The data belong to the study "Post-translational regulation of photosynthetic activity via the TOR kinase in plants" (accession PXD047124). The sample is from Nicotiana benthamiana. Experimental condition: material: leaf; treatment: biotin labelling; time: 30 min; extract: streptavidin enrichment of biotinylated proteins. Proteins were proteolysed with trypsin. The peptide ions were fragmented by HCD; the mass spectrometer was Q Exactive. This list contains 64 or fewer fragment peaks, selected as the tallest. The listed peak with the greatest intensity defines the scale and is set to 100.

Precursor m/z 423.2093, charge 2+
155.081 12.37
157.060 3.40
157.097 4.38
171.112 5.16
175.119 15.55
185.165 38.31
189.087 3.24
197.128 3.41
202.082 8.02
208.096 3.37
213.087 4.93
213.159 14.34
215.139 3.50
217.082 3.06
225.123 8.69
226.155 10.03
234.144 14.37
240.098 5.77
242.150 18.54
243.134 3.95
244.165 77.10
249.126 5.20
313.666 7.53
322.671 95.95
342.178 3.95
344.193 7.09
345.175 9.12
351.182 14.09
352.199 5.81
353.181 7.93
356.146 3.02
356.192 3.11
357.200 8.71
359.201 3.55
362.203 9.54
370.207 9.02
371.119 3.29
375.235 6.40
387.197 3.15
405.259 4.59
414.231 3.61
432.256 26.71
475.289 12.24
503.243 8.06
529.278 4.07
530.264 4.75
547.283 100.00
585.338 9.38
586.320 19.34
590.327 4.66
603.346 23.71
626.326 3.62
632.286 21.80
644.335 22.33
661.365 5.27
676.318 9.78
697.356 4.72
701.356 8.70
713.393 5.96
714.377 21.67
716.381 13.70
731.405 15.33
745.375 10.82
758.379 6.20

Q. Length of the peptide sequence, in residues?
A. It contains 9 residues.

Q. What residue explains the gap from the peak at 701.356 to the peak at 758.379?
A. With a residue mass of 57.021, glycine (G) matches the gap of 57.023.

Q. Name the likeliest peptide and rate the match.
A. SGGPN[+0.9840]GSIR
Estimated confidence: 99%

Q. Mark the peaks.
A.
y(5)	547.28
y(6)++	322.67
y(4)	432.26
y(6)	644.34
y(1)	175.12
y(7)++	351.18
y(7)	701.36
b(3)	202.08
y(6)-H2O++	313.67
y(3)	375.24
y(8)	758.38
y(7)-H2O++	342.18
y(6)-H2O	626.33

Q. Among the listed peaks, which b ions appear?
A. b3.

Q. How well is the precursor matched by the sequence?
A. That is an error of +0.2 ppm, since the calculated m/z is 423.2092.